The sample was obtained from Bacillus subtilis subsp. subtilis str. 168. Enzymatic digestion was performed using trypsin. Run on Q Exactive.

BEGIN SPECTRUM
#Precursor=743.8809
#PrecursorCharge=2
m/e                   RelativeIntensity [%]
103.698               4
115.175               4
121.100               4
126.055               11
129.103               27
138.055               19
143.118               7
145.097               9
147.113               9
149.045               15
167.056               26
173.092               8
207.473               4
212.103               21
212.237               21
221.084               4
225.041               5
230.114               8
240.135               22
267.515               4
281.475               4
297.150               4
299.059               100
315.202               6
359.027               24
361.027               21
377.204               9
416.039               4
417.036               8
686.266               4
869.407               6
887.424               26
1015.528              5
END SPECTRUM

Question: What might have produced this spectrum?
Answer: {"ATGLEKPEFHTEK": "secure, 99%"}

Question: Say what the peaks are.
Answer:
ion	m/z
y1-H2O	129.103
a2	145.097
y1	147.113
b2	173.092
b3-H2O	212.103
b3	230.114
y3	377.204
y7-H2O	869.407
y7	887.424
y8	1015.528

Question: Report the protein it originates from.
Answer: Uncharacterized zinc protease YmxG (ymxG, Q04805), residues 213 to 225.